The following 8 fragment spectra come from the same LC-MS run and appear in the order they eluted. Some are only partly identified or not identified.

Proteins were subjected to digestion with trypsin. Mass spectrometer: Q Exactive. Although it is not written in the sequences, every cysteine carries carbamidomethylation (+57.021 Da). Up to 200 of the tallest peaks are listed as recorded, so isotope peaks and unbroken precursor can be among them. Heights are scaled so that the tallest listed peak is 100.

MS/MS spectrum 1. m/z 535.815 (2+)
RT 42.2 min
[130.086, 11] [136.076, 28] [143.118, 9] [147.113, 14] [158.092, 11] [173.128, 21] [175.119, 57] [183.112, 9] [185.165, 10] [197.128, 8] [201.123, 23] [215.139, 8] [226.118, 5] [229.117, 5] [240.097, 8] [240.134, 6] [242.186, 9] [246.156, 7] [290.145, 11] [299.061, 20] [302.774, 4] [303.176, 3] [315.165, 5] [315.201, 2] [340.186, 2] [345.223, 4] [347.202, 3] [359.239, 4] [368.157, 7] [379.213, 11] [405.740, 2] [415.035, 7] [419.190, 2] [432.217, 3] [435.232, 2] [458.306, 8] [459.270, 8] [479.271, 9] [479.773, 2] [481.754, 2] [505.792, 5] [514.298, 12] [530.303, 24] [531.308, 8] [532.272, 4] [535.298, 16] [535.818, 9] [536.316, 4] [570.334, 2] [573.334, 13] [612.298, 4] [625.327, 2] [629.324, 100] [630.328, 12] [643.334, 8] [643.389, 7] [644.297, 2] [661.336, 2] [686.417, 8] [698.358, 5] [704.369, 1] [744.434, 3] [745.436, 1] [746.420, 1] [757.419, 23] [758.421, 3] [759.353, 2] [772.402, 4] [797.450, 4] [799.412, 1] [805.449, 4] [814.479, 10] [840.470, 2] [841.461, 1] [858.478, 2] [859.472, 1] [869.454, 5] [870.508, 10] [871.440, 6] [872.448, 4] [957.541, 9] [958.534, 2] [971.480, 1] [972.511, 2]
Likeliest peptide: ISLKM(+15.99)HAVR (0.75)
Observed mass: 1069.615 Da
Fragment ions: {"158.092": "y1-NH3+", "173.128": "a2+", "175.119": "y1+", "183.112": "b2-H2O+", "201.123": "b2+", "242.186": "internal-LK", "315.165": "y5++", "345.223": "y3+", "379.213": "y6++", "479.271": "y8++", "479.773": "y8++ 13C", "612.298": "y5-NH3+", "629.324": "y5+", "630.328": "y5+ 13C", "757.419": "y6+", "758.421": "y6+ 13C", "797.450": "b7+", "870.508": "y7+", "957.541": "y8+"}

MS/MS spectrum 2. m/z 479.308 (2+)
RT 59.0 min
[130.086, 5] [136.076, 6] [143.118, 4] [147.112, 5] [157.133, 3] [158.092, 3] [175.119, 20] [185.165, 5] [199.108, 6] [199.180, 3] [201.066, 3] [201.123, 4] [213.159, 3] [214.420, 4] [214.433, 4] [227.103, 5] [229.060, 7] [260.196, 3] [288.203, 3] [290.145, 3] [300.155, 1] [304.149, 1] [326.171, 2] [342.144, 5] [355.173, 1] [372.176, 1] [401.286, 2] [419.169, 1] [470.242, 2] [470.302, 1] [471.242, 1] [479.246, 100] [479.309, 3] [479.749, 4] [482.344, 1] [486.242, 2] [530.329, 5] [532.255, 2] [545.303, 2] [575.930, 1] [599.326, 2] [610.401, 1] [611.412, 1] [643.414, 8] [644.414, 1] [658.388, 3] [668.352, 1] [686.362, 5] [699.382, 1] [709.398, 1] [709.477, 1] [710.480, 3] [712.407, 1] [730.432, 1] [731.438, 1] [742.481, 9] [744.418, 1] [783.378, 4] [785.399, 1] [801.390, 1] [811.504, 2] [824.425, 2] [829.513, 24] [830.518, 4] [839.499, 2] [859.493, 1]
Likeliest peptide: KSVLELLR (0.99)
PTMs: none; Share of listed intensity explained: 31%; Observed mass: 956.601 Da
Fragment ions: {"158.092": "y1-NH3+", "175.119": "y1+", "185.165": "internal-VL-CO", "199.108": "b2-NH3+", "213.159": "internal-VL", "288.203": "y2+", "401.286": "y3+", "470.302": "parent-H2O++", "479.309": "parent++", "530.329": "y4+", "643.414": "y5+", "644.414": "y5+ 13C", "742.481": "y6+", "811.504": "y7-H2O+", "829.513": "y7+", "830.518": "y7+ 13C"}

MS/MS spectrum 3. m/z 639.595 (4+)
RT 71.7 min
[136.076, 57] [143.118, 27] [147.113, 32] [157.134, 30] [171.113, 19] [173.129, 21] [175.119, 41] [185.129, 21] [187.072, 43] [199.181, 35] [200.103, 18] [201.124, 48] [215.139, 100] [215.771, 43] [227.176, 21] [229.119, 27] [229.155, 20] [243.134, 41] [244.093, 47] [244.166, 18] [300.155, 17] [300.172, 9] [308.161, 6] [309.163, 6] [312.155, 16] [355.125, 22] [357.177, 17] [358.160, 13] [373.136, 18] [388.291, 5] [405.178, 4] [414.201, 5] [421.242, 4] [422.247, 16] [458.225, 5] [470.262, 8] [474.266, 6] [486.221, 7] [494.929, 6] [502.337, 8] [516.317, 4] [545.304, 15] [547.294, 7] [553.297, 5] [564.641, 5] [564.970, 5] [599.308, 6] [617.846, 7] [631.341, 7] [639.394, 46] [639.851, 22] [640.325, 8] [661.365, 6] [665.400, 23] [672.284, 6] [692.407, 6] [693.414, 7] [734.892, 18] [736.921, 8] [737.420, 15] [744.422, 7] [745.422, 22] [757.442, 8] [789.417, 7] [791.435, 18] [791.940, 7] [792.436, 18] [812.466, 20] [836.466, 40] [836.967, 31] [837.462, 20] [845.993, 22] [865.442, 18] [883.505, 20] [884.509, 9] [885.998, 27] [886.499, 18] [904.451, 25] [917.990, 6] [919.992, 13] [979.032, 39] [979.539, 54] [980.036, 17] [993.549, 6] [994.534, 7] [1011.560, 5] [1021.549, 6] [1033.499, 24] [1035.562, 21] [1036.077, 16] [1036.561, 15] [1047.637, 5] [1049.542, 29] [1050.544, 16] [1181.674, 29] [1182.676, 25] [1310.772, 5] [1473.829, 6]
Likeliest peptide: IEDQLGEVAQYKGLQAFYNLKK (0.99)
PTMs: none; Share of listed intensity explained: 43%; Observed mass: 2554.351 Da
Fragment ions: {"136.076": "imm. Y", "147.113": "y1+", "215.139": "a2+", "243.134": "b2+", "300.155": "internal-LGE", "355.125": "internal-EDQ-H2O", "357.177": "internal-DQL", "358.160": "b3+", "373.136": "internal-EDQ", "388.291": "y3+", "414.201": "internal-DQLG", "458.225": "a4+", "486.221": "b4+", "502.337": "y4+", "599.308": "b5+", "665.400": "y5+", "736.921": "y12++", "792.436": "y13-NH3++", "812.466": "y6+", "836.466": "y14++", "836.967": "y14++ 13C", "837.462": "y14++ 13C2", "883.505": "y7+", "884.509": "y7+ 13C", "885.998": "y15++", "886.499": "y15++ 13C", "979.032": "y17++", "979.539": "y17++ 13C", "980.036": "y17++ 13C2", "994.534": "y8-NH3+", "1011.560": "y8+", "1035.562": "y18++", "1181.674": "y10+", "1182.676": "y10+ 13C"}

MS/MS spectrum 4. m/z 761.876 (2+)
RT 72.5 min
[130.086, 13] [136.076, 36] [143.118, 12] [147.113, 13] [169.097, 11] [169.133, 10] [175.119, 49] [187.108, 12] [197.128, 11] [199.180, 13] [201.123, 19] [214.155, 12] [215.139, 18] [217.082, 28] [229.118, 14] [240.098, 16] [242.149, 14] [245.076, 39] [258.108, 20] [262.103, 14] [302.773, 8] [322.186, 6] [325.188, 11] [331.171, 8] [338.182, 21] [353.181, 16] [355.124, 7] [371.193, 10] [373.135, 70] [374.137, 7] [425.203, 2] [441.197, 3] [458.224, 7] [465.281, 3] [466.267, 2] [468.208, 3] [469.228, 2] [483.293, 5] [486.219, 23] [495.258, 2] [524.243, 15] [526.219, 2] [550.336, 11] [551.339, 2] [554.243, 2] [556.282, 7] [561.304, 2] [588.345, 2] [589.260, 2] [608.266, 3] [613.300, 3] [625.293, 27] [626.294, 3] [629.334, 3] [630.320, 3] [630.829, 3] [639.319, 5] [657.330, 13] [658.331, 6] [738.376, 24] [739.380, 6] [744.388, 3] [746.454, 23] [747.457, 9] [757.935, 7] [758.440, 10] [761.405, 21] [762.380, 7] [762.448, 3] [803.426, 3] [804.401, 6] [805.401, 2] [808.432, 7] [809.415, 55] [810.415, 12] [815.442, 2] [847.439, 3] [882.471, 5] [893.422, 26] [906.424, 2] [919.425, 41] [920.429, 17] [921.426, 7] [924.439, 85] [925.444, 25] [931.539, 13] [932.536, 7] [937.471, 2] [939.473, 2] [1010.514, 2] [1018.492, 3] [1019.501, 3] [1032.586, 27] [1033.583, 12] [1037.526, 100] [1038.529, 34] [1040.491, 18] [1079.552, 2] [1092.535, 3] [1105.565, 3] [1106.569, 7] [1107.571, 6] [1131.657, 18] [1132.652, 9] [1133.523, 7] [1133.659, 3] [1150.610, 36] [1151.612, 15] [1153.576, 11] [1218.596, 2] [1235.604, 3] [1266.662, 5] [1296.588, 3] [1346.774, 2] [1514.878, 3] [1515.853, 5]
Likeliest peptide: DEQIIDAITGEYR (0.99)
PTMs: none; Share of listed intensity explained: 60%; Observed mass: 1521.737 Da
Fragment ions: {"136.076": "imm. Y", "175.119": "y1+", "197.128": "internal-IT-H2O", "201.123": "internal-ID-CO", "214.155": "internal-QI-CO", "215.139": "internal-IT", "217.082": "a2+", "229.118": "internal-ID", "240.098": "internal-EQ-H2O", "242.149": "internal-QI", "245.076": "b2+", "258.108": "internal-EQ", "338.182": "y2+", "353.181": "internal-EQI-H2O", "355.124": "b3-H2O+", "371.193": "internal-EQI", "373.135": "b3+", "374.137": "b3+ 13C", "458.224": "a4+", "468.208": "b4-H2O+", "486.219": "b4+", "524.243": "y4+", "608.266": "y5-NH3+", "625.293": "y5+", "626.294": "y5+ 13C", "630.829": "y11-H2O++", "738.376": "y6+", "739.380": "y6+ 13C", "809.415": "y7+", "810.415": "y7+ 13C", "906.424": "y8-H2O+", "924.439": "y8+", "925.444": "y8+ 13C", "1037.526": "y9+", "1038.529": "y9+ 13C", "1150.610": "y10+", "1151.612": "y10+ 13C"}

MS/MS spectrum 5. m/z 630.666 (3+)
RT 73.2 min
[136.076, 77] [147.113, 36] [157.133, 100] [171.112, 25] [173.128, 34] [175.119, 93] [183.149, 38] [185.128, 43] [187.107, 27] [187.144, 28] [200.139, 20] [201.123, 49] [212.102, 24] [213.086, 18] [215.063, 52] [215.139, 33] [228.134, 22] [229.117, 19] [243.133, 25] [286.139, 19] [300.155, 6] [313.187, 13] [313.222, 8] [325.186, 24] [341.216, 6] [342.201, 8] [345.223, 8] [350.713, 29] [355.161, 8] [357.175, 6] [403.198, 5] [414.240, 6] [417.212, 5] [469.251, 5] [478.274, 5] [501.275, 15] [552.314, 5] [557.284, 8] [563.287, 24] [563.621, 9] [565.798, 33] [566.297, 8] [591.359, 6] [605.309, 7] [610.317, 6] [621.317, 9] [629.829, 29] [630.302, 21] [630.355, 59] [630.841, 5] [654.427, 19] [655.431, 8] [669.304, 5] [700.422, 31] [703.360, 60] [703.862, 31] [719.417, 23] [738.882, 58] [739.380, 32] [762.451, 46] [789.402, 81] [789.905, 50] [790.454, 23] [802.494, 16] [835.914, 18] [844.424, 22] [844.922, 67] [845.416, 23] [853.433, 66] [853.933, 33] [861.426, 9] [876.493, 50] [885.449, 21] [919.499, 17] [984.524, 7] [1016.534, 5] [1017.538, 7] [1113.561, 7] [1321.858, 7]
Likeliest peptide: AIQTAFQEVSDALANRR (0.98)
PTMs: none; Share of listed intensity explained: 52%; Observed mass: 1888.976 Da
Fragment ions: {"157.133": "a2+", "175.119": "y1+", "185.128": "b2+", "187.107": "internal-VS", "201.123": "internal-EV-CO", "229.117": "internal-EV", "300.155": "internal-DAL", "313.187": "b3+", "342.201": "y6-NH3++", "350.713": "y6++", "357.175": "internal-QEV", "414.240": "b4+", "501.275": "y9++", "557.284": "y10-NH3++", "565.798": "y10++", "566.297": "y10++ 13C", "621.317": "y11-NH3++", "700.422": "y6+", "703.360": "y12++", "703.862": "y12++ 13C", "738.882": "y13++", "739.380": "y13++ 13C", "789.402": "y14++", "789.905": "y14++ 13C", "844.424": "y15-H2O++", "844.922": "y15-NH3++", "853.433": "y15++", "853.933": "y15++ 13C", "885.449": "y8-NH3+", "984.524": "y9-NH3+", "1113.561": "y10-NH3+"}

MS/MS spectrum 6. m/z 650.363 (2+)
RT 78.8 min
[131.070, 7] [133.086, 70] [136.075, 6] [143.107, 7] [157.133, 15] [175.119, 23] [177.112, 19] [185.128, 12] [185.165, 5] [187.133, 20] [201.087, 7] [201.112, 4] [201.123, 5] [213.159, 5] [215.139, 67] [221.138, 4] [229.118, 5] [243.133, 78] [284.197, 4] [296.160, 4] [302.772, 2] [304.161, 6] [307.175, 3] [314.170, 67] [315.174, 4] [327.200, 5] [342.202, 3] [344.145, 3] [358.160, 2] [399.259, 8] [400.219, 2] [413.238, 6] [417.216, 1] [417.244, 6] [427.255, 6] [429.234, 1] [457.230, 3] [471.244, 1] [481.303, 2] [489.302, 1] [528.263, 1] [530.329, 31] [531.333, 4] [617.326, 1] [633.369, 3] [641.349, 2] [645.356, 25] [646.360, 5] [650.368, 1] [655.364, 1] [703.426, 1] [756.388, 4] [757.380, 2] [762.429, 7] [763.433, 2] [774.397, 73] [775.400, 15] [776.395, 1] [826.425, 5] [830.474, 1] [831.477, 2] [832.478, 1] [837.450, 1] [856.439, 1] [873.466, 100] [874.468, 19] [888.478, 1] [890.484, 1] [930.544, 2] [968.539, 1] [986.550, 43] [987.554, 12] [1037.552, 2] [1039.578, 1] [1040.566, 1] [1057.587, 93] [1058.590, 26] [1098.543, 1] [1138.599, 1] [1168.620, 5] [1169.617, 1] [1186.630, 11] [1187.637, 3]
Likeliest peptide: LEALVEDLIER (0.99)
PTMs: none; Share of listed intensity explained: 82%; Observed mass: 1298.711 Da
Fragment ions: {"157.133": "internal-AL-CO", "175.119": "y1+", "185.128": "internal-AL", "185.165": "internal-LV-CO", "201.087": "internal-EA", "201.123": "internal-VE-CO", "213.159": "internal-LV", "215.139": "a2+", "229.118": "internal-VE", "243.133": "b2+", "284.197": "internal-ALV", "296.160": "b3-H2O+", "304.161": "y2+", "314.170": "b3+", "315.174": "b3+ 13C", "342.202": "internal-LVE", "344.145": "internal-VED", "358.160": "internal-EDL", "399.259": "a4+", "400.219": "y3-NH3+", "413.238": "internal-EALV", "417.244": "y3+", "427.255": "b4+", "457.230": "internal-LVED", "471.244": "internal-EDLI", "530.329": "y4+", "531.333": "y4+ 13C", "641.349": "parent-H2O++", "645.356": "y5+", "646.360": "y5+ 13C", "655.364": "b6+", "756.388": "y6-H2O+", "774.397": "y6+", "775.400": "y6+ 13C", "856.439": "y7-NH3+", "873.466": "y7+", "874.468": "y7+ 13C", "968.539": "y8-H2O+", "986.550": "y8+", "987.554": "y8+ 13C", "1039.578": "y9-H2O+", "1040.566": "y9-NH3+", "1057.587": "y9+", "1058.590": "y9+ 13C", "1168.620": "y10-H2O+", "1169.617": "y10-H2O+ 13C", "1186.630": "y10+", "1187.637": "y10+ 13C"}

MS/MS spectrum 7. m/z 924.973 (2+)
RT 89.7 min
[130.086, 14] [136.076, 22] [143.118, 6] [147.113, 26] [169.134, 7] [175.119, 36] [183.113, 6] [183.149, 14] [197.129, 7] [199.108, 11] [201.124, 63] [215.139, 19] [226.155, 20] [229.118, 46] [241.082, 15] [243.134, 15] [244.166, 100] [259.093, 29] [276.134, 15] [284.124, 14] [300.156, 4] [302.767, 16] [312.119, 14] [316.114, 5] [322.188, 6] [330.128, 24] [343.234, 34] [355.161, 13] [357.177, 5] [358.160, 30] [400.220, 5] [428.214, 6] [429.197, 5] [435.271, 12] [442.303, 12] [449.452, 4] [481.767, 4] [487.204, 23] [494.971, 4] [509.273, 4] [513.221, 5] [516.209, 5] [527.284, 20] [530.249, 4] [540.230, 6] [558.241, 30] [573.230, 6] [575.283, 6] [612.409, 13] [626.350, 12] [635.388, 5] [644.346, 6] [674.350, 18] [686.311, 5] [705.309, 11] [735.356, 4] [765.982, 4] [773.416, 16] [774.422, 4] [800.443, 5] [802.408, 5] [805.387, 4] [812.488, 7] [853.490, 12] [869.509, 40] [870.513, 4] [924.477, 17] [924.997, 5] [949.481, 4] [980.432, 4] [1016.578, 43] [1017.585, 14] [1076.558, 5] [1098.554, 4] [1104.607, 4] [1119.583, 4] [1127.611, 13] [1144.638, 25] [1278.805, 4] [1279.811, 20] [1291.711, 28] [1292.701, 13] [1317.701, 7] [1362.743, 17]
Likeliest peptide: DLEEAFQFGAEGLVVPK (0.99)
PTMs: none; Share of listed intensity explained: 65%; Observed mass: 1847.931 Da
Fragment ions: {"130.086": "y1-NH3+", "147.113": "y1+", "169.134": "internal-VP-CO", "197.129": "internal-VP", "201.124": "a2+", "215.139": "internal-LE-CO", "226.155": "y2-H2O+", "229.118": "b2+", "241.082": "internal-EE-H2O", "243.134": "internal-LE", "244.166": "y2+", "259.093": "internal-EE", "276.134": "internal-FQ", "300.156": "internal-EGL", "312.119": "internal-EEA-H2O", "330.128": "internal-EEA", "343.234": "y3+", "358.160": "b3+", "442.303": "y4+", "487.204": "b4+", "530.249": "a5+", "540.230": "b5-H2O+", "558.241": "b5+", "612.409": "y6+", "705.309": "b6+", "802.408": "y15-NH3++", "812.488": "y8+", "869.509": "y9+", "870.513": "y9+ 13C", "980.432": "b8+", "1016.578": "y10+", "1017.585": "y10+ 13C", "1127.611": "y11-NH3+", "1144.638": "y11+", "1291.711": "y12+", "1362.743": "y13+"}

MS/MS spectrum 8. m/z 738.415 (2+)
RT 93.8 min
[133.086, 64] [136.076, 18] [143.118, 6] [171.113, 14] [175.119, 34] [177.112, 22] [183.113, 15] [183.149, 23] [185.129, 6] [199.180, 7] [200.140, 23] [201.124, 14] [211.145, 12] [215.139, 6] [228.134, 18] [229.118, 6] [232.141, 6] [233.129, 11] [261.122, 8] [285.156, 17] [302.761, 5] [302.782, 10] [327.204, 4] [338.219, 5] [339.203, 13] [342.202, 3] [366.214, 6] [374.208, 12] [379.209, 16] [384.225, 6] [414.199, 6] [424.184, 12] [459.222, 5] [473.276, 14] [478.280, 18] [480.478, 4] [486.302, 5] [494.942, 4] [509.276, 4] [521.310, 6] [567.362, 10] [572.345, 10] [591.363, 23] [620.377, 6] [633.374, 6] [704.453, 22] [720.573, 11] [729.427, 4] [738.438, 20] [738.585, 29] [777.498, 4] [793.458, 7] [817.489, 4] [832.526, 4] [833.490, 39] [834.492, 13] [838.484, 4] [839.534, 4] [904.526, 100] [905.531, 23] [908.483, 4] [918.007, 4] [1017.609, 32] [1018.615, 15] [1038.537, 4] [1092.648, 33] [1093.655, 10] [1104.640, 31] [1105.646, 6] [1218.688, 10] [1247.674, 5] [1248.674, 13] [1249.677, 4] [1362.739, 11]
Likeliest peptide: LGSNSLAELLVFGR (0.99)
PTMs: none; Share of listed intensity explained: 46%; Observed mass: 1474.815 Da
Fragment ions: {"143.118": "a2+", "171.113": "b2+", "175.119": "y1+", "183.113": "internal-SL-H2O", "185.129": "internal-LA", "201.124": "internal-SL", "232.141": "y2+", "379.209": "y3+", "459.222": "b5+", "478.280": "y4+", "591.363": "y5+", "704.453": "y6+", "833.490": "y7+", "834.492": "y7+ 13C", "904.526": "y8+", "905.531": "y8+ 13C", "1017.609": "y9+", "1018.615": "y9+ 13C", "1104.640": "y10+", "1105.646": "y10+ 13C", "1218.688": "y11+", "1362.739": "y13+"}